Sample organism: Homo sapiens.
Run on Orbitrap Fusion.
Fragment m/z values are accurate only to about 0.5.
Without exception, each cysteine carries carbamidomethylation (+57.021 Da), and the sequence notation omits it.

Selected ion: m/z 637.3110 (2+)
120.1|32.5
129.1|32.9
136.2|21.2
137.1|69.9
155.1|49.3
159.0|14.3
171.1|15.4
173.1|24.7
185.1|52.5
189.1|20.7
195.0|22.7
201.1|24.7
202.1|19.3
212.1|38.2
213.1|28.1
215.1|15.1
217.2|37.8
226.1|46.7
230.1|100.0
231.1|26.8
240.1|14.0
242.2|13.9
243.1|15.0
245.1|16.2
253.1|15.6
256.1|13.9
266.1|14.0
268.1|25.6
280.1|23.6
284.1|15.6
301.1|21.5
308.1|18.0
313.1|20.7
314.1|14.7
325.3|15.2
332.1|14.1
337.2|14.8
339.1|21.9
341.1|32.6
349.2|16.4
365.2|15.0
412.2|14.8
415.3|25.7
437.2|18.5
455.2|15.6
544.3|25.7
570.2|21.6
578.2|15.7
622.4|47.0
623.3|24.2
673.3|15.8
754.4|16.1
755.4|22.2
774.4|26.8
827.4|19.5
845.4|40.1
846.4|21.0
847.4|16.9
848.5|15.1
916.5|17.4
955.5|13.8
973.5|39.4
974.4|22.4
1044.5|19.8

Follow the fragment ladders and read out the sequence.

Precursor m/z = 637.3110, charge = 2+, neutral mass = 1272.607 Da.

Stepping through the y ions from the C-terminus, beginning from water plus a proton (19.018):
y? 155.1: +136.1 = an unread stretch
y? 268.1: +113.0 = L/I
y? 415.3: +147.2 = F
y? 544.3: +129.0 = E
y? 673.3: +129.0 = E
y? 774.4: +101.1 = T
y? 845.4: +71.0 = A
y? 916.5: +71.1 = A
y? 973.5: +57.0 = G
y? 1044.5: +71.0 = A
Going from the last y ion to the whole peptide (MH+): 229.1 = possibly D + N, or K/Q + T (order not shown)

From a start of one proton (1.007), the b ions read from the N-terminal end:
b2 230.1: +229.1 = possibly D + N, or K/Q + T (order not shown)
b3 301.1: +71.0 = A

Sequence with mass gaps: <229.1>AGAATEEFL<136.1>. Any L could be I.

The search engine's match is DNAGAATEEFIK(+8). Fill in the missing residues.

229.1 = DN (calculated 229.070)
136.1 = K(+8) (calculated 136.109)
Its calculated mass is 1272.608 Da, and the precursor gives 1272.607.

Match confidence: confident, 99%
Fragment annotation: 155.1 y1, 268.1 y2, 415.3 y3, 544.3 y4, 673.3 y5, 774.4 y6, 845.4 y7, 916.5 y8, 973.5 y9, 1044.5 y10, 230.1 b2, 301.1 b3, 137.1 y1-H2O, 827.4 y7-H2O, 212.1 b2-H2O, 284.1 b3-NH3, 341.1 b4-NH3, 412.2 b5-NH3, 120.1 imm. F, 846.4 y7 iso1, 974.4 y9 iso1